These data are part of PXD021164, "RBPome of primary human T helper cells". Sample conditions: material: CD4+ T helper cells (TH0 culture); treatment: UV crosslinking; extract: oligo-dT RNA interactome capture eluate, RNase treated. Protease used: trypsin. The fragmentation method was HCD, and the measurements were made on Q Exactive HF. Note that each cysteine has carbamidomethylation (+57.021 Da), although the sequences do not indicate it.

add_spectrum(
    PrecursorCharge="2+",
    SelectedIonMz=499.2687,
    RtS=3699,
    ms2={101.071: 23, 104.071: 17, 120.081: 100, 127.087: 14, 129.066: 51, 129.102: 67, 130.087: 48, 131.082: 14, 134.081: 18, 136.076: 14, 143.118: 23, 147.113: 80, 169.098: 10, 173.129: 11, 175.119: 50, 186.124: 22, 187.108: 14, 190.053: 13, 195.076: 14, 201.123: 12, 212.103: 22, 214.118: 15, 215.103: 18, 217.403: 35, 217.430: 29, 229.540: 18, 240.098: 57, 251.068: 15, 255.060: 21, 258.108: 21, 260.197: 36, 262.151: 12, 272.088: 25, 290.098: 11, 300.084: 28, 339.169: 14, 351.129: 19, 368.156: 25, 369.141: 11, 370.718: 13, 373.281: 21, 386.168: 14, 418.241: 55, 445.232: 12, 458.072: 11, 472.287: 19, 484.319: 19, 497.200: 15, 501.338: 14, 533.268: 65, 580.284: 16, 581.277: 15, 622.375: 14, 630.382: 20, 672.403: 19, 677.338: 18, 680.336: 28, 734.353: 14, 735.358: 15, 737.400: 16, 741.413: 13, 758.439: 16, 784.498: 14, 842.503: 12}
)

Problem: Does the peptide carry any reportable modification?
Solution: Yes. To be listed: cyclisation to pyroglutamate on the N-terminus.

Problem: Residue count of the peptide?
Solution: A total of 8 residues.

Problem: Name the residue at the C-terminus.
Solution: Lysine, i.e. K.

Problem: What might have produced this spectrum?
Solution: {"[-17.0265]-QQQEQLLK": 0.99}

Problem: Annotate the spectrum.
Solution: 147.113 -> y1, 129.102 -> y1-H2O, 240.098 -> b2, 130.087 -> y1-NH3, 260.197 -> y2, 368.156 -> b3, 101.071 -> imm. Q, 212.103 -> a2, 373.281 -> y3, 630.382 -> y5, 351.129 -> b3-NH3, 758.439 -> y6, 497.200 -> b4, 386.168 -> int(QQE), 501.338 -> y4, 741.413 -> y6-NH3, 370.718 -> y6-H2O²⁺

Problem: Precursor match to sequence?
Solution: Taking 499.2693 as the calculated m/z, the error equals -1.2 ppm.